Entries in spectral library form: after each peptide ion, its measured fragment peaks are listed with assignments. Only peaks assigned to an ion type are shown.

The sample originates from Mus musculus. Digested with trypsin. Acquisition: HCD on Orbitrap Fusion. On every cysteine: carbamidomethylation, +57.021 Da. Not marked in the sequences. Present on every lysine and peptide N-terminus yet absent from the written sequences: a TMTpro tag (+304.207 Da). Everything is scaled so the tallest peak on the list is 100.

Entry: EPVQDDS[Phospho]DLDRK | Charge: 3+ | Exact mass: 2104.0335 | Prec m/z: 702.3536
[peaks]
304.214 10.21 [y2²⁺], 305.215 15.11 [tag ion], 361.728 5.01 [y3²⁺]
406.263 5.19 [a1], 418.270 12.23 [y4²⁺], 434.257 33.33 [b1]
451.321 13.06 [y1], 475.784 4.82 [y5²⁺], 567.807 26.83 [y7-H3PO4²⁺]
630.378 6.05 [b3], 669.693 100.00 [prec-H3PO4³⁺], 787.406 27.42 [y11-H3PO4²⁺]
873.467 10.21 [b5]
Reliability: very high

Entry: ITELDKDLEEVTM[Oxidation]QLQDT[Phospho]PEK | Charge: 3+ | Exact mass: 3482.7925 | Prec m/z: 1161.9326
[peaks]
305.215 21.10 [tag ion], 418.298 28.52 [b1], 451.318 52.55 [y1]
677.416 100.00 [y3], 712.420 14.98 [b7²⁺], 760.454 32.63 [y4-H3PO4]
833.489 23.80 [b9²⁺], 876.503 39.40 [b5], 947.536 27.48 [b11²⁺]
998.061 17.25 [b12²⁺], 1135.606 24.02 [b14²⁺]
Reliability: very high

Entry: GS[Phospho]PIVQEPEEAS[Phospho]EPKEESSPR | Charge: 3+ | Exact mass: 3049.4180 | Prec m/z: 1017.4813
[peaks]
175.119 8.56 [y1], 272.172 23.65 [y2], 362.236 11.78 [b1]
431.257 100.00 [b2-H3PO4], 446.238 12.33 [y4], 575.280 11.50 [y5]
617.342 36.68 [y8²⁺], 641.398 22.63 [b4-H3PO4], 681.864 18.04 [y9²⁺]
739.371 16.86 [b4], 740.462 16.86 [b5-H3PO4], 838.439 10.20 [b5]
839.442 10.55 [b5 13C], 868.519 10.63 [b6-H3PO4], 929.461 40.50 [y14-H3PO4²⁺]
966.497 8.69 [b6], 978.452 9.01 [y14²⁺], 984.822 71.76 [prec-H3PO4³⁺]
997.559 27.35 [b7-H3PO4], 1095.545 11.99 [b7], 1107.542 9.91 [y17-H3PO4²⁺]
1233.686 13.90 [y8], 1857.926 14.62 [y14-H3PO4]
Reliability: very high